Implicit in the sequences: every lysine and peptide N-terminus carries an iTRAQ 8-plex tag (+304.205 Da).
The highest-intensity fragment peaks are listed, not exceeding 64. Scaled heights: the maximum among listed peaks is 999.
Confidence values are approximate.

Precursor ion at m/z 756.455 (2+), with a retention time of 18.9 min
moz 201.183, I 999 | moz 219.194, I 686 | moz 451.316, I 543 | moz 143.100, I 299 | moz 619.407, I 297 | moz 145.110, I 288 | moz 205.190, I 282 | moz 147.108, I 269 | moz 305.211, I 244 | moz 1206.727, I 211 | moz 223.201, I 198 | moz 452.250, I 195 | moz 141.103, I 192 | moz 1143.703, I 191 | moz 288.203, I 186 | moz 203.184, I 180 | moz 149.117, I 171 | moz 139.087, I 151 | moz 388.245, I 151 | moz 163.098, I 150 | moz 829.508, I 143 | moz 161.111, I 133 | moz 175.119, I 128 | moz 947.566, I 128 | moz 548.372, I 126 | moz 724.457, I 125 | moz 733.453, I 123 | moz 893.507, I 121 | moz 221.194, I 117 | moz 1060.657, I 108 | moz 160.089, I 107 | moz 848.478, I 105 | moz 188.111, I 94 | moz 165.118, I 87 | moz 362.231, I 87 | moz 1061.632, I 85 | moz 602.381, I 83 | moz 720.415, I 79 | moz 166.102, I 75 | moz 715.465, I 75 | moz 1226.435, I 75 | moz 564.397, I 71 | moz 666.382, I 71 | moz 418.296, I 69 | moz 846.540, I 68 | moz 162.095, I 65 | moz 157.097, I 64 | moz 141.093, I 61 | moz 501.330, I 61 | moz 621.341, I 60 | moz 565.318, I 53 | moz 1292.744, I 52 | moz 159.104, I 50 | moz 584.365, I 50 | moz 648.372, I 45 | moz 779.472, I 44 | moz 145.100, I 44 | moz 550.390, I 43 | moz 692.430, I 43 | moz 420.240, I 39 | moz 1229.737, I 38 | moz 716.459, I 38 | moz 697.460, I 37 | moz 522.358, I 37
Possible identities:
  M[Oxidation]LTINPAK (0.99)
Modified residues: oxidation on M1
Theoretical neutral mass: 1510.9003 Da
Matched intensity: 26%
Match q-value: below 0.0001
Stretches of unproven order: none
Ion assignments:
ion	m/z
y1	451.316
y3	619.407
whole tag	305.211
b1	452.250
y5-NH3	829.508
y6	947.566
precursor-CH4SO++	724.457
y4	733.453
b5	893.507
y7	1060.657
y3-NH3	602.381
b4-CH4SO	715.465
b3	666.382
y5	846.540
b3-H2O	648.372
b4	779.472
y2	522.358

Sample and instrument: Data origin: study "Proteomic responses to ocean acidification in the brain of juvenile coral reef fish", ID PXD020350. The sample analysed here came from Acanthochromis polyacanthus. Recorded for this sample: material: whole brain; time: juvenile, 5 weeks old; extract: protein, tryptic peptides, SCX fractionated; mixed channels: control and elevated CO2 (short-term, long-term, inter-generational) for sensitive and tolerant parental phenotypes. The sample was digested using trypsin. Instrument | Q Exactive HF.